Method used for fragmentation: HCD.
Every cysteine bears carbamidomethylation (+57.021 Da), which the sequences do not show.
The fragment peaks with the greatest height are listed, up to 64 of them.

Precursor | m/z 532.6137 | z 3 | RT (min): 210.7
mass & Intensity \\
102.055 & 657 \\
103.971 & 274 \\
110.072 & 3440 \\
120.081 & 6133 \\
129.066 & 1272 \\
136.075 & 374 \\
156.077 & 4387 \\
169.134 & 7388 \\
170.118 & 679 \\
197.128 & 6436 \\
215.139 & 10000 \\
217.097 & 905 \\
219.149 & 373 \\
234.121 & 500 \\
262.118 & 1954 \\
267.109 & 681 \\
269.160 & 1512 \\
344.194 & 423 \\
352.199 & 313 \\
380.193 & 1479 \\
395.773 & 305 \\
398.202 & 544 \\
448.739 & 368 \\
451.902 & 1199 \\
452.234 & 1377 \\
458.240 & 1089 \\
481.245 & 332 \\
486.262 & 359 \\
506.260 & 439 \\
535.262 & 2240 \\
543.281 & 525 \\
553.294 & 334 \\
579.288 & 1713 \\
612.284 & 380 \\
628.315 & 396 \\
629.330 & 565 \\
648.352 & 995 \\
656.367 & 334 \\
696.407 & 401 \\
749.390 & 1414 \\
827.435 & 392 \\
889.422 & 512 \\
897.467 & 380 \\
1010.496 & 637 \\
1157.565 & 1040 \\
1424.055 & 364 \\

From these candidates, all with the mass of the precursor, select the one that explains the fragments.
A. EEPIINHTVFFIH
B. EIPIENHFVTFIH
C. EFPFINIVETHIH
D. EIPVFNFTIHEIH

D - EIPVFNFTIHEIH.

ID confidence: confident, 99%
Ion assignments: 102.055 is a1; 110.072 is imm H; 120.081 is imm F; 156.077 is y1; 169.134 is int. PV-CO; 197.128 is int. PV; 215.139 is a2; 234.121 is int. FN-CO; 262.118 is int. FN; 267.109 is int. HE; 269.160 is y2; 344.194 is int. PVF; 352.199 is int. TIH; 380.193 is y3-H2O; 398.202 is y3; 448.739 is y7++; 451.902 is y11+++; 452.234 is y11+++ isotope; 458.240 is int. PVFN; 535.262 is y4; 579.288 is y9++; 648.352 is y5; 749.390 is y6; 1010.496 is y8; 1157.565 is y9